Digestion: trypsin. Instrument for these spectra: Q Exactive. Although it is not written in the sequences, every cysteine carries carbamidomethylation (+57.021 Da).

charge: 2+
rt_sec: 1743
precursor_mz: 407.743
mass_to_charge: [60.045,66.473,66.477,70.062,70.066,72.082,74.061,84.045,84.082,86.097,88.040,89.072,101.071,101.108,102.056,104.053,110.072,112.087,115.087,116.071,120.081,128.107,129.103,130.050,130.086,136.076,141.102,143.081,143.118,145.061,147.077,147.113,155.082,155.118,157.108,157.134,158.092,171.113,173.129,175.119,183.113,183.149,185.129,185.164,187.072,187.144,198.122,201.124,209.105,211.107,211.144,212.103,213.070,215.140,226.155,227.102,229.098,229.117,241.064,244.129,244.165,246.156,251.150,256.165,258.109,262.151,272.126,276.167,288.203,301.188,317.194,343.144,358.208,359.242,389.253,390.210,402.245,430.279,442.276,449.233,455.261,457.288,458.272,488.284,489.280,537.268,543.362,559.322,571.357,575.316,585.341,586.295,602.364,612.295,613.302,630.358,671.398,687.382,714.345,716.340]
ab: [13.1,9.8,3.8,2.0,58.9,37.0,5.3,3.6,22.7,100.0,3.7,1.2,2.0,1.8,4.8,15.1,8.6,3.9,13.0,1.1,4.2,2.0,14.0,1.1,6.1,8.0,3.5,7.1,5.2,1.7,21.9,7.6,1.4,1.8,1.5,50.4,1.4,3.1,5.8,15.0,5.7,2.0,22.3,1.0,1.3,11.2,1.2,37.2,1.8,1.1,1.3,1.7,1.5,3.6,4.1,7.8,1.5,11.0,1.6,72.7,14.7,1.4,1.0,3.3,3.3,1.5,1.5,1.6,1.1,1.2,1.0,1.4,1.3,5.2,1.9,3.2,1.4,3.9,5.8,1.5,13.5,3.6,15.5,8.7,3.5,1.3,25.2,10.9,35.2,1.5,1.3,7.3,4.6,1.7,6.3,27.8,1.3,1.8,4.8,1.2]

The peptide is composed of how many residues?
Number of residues: 8.

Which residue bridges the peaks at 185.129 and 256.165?
The separation is 71.036, consistent with alanine (A) at residue mass 71.037.

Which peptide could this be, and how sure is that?
1) ALAAEIAR - high, 98%

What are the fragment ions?
84.045 → Imm-E-18
86.097 → Imm-L/I
102.056 → Imm-E
112.087 → Imm-R-17
157.108 → y1-18
157.134 → a2
158.092 → y1-17
175.119 → y1
185.129 → b2
246.156 → y2
256.165 → b3
272.126 → internal-AAE
359.242 → y3
488.284 → y4
559.322 → y5
630.358 → y6

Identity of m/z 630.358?
At m/z 630.358: y6, corresponding to the last 6 residues (AAEIAR), charge 1+.

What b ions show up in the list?
b2 and b3.